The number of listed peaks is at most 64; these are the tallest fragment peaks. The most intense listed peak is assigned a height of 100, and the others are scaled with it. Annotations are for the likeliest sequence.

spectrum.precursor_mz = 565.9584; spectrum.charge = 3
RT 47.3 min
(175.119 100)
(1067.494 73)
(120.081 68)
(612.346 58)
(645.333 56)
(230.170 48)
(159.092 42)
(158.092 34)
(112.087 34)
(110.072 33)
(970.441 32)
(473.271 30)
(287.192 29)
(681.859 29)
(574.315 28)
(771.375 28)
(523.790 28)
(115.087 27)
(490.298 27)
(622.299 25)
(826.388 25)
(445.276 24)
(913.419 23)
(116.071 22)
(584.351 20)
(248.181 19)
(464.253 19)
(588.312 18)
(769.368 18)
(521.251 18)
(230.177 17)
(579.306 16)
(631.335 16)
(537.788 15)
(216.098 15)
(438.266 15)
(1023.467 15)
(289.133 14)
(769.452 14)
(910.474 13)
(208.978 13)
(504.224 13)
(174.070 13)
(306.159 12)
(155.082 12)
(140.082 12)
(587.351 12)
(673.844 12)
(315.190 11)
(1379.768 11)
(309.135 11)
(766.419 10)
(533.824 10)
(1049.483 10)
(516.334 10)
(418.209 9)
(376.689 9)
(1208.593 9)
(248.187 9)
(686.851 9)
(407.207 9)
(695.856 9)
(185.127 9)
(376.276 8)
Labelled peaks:
mz,ion
175.119,y1
1067.494,y10
120.081,immonium F
612.346,b3-NH3
645.333,b10^2
230.170,cleaved tag
159.092,immonium W
158.092,y1-NH3
112.087,immonium R-NH3
970.441,y9
473.271,b2
287.192,b1
622.299,y5
826.388,y7
445.276,a2
913.419,y8
464.253,b7^2
588.312,b9^2
769.368,y6
521.251,y4
579.306,b9-H2O^2
537.788,b8^2
216.098,internal-TN
289.133,y2-NH3
910.474,b7-NH3
504.224,y4-NH3
306.159,y2
155.082,internal-PG
315.190,b3^2
766.419,b5-NH3
1049.483,y10-H2O
686.851,b11-H2O^2
407.207,y3
695.856,b11^2
Hits:
#1 [TMT6plex]-GWRPGSGFTNTMR | confident
Mods: a TMT 6/10/11-plex tag on the N-terminus; Molecular formula: C71[13C]4H115N22[15N]O20S; Precursor mass error: +1.2 ppm; Intensity explained: 66%; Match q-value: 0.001; Protein: Pyruvate kinase PKM (PKM, P14618); Peptide ends: one end was not made by the enzyme; Residues whose order the peaks leave open: none

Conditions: Material from Homo sapiens was analysed. Experimental condition: run type: fraction series; material: cells; fraction: 8. Peptides were produced with trypsin as the protease. Run on Q Exactive HF, fragmented with HCD.